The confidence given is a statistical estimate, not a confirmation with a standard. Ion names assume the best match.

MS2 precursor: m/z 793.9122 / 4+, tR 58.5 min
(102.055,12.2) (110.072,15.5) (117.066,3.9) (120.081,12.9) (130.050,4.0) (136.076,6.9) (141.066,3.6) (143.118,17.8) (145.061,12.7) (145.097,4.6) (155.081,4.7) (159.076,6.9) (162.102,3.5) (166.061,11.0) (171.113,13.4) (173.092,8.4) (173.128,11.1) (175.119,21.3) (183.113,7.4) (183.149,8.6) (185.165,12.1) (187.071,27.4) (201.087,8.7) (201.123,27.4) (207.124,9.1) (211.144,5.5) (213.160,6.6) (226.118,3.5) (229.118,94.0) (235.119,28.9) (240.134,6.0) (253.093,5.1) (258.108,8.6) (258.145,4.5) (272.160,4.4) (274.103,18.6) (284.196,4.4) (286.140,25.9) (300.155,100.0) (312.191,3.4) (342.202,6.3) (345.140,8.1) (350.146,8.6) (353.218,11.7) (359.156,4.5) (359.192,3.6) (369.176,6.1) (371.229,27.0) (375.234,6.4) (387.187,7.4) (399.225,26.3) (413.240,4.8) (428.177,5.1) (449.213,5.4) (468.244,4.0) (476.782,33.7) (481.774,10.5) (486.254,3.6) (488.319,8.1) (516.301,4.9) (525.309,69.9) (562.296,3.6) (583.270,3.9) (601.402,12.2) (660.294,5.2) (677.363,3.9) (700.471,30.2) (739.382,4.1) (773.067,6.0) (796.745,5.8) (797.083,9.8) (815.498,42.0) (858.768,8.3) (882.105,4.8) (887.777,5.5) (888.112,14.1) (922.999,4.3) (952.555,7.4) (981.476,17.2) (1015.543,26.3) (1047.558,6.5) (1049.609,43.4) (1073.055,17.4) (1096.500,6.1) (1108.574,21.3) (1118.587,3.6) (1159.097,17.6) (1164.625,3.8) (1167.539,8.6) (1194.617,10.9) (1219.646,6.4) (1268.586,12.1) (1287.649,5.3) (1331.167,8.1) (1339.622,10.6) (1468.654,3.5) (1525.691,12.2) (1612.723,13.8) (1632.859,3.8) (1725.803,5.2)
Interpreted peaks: 175.119 y1 +R; 375.234 y3 +SL; 488.319 y4 +L; 601.402 y5 +L; 700.471 y6 +V; 815.498 y7 +D; 952.555 y8 +H; 476.782 y8++; 1049.609 y9 +P; 525.309 y9++; 922.999 y16++; 1015.543 y18++ +GQ; 677.363 y18+++; 1073.055 y19++ +D; 1108.574 y20++ +A; 739.382 y20+++; 1159.097 y21++ +T; 773.067 y21+++; 1194.617 y22++ +A; 796.745 y22+++; 1287.649 y24++ +GE; 858.768 y24+++; 1331.167 y25++ +S; 887.777 y25+++; 229.118 b2 +LD; 300.155 b3 +A; 399.225 b4 +V; 516.301 y9-H2O++; 201.123 a2; 272.160 a3; 371.229 a4; 117.066 SG-CO internal; 143.118 AV-CO internal; 145.061 SG internal; 145.097 AT-CO internal; 155.081 AT-H2O internal; 159.076 DA-CO internal; 171.113 AV internal; 173.092 AT internal; 183.149 PL-CO internal; 185.165 VL-CO internal; 187.071 DA internal; 201.087 EA internal; 207.124 PH-CO internal; 211.144 PL internal; 213.160 VL internal; 235.119 PH internal; 240.134 LSG-H2O internal; 253.093 HD internal; 258.108 EQ internal; 258.145 LSG internal; 274.103 SGE internal; 284.196 AVL internal; 286.140 DAV internal; 345.140 SGEA internal; 350.146 DPH internal; 359.156 GEAT internal; 387.187 LSGE internal; 449.213 PHDV internal; 468.244 PLEQ internal; 562.296 PHDVL internal; 583.270 PLEQD internal; 102.055 Imm-E; 110.072 Imm-H; 797.083 y22+++ iso1; 888.112 y25+++ iso1
Ranked matches:
1. LDAVLSGEATADGQGRPLEQDPHDVLLSLR: 99%
Modifications: none
Molecular formula: C135H222N40O48
Precursor mass error: +1.2 ppm
Share of listed intensity explained: 81%
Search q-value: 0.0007
Source protein: Uncharacterized protein (Synpcc7942_0013, Q31SC4)
Organism: Synechococcus elongatus
Precursor neutral mass: 3171.620 Da

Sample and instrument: This one is from Synechococcus elongatus PCC 7942 = FACHB-805. The study examines how thylakoid membranes and photosynthetic complexes are formed in the cyanobacterium Synechococcus elongatus PCC 7942. Thylakoid biogenesis was modulated by light: cultures were grown 14 days under growth light or high light, then the high-light culture was moved to low light for 5 days. Thylakoid membrane proteomes were compared across these stages by label-free quantification. Experimental condition: strain: PCC 7942; material: isolated thylakoid membranes; genotype: wild type; medium: BG11; treatment: growth light (40 µmol photons m-2 s-1); time: 14 days. Digestion of the proteins employed trypsin. The instrument used was Q Exactive.